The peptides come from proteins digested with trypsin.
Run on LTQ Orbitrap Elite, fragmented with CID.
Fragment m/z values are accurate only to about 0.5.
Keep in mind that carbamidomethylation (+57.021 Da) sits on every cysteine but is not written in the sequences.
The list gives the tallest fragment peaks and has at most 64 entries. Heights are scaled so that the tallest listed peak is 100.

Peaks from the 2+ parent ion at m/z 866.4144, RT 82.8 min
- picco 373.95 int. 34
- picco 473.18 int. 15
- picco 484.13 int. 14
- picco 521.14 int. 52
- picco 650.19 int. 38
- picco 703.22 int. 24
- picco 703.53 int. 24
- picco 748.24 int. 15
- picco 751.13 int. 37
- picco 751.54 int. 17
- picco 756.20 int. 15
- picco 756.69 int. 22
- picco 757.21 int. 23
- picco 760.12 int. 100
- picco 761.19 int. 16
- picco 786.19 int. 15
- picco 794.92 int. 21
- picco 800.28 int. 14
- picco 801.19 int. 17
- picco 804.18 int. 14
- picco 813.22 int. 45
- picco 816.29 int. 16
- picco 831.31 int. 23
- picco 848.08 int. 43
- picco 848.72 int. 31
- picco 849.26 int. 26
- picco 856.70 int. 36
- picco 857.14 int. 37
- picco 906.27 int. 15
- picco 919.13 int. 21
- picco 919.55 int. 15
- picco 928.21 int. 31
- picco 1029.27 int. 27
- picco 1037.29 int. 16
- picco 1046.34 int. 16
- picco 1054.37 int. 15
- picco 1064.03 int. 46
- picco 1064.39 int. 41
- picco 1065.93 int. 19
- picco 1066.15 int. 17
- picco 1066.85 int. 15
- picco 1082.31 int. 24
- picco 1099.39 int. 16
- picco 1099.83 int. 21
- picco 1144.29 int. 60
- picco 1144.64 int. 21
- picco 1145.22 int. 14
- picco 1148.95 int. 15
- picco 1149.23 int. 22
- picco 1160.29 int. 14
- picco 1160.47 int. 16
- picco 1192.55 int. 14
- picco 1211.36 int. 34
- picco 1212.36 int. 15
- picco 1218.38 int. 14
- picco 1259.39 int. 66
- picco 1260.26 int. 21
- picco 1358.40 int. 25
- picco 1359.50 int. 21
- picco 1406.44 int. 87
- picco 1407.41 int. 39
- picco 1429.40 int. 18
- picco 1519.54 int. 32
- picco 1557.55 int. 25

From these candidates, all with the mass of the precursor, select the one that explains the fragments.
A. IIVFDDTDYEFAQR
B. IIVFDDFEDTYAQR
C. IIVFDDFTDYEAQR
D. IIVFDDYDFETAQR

A, sequence IIVFDDTDYEFAQR. The b and y ions that match come to 19 for A, 11 for B, 12 for C and 12 for D.

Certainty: almost certain, 99%
Annotation:
| m/z | ion |
|---|---|
| 373.95 | y3 |
| 521.14 | y4 |
| 650.19 | y5 |
| 813.22 | y6 |
| 928.21 | y7 |
| 1029.27 | y8 |
| 1144.29 | y9 |
| 1259.39 | y10 |
| 1406.44 | y11 |
| 703.53 | y11++ |
| 473.18 | b4 |
| 703.22 | b6 |
| 804.18 | b7 |
| 919.13 | b8 |
| 1082.31 | b9 |
| 1211.36 | b10 |
| 1358.40 | b11 |
| 1429.40 | b12 |
| 1557.55 | b13 |
| 786.19 | b7-H2O |
| 1064.39 | b9-H2O |
| 1054.37 | a9 |
| 857.14 | parent-H2O++ |
| 1212.36 | b10 iso1 |
| 1260.26 | y10 iso1 |
| 1359.50 | b11 iso1 |
| 1407.41 | y11 iso1 |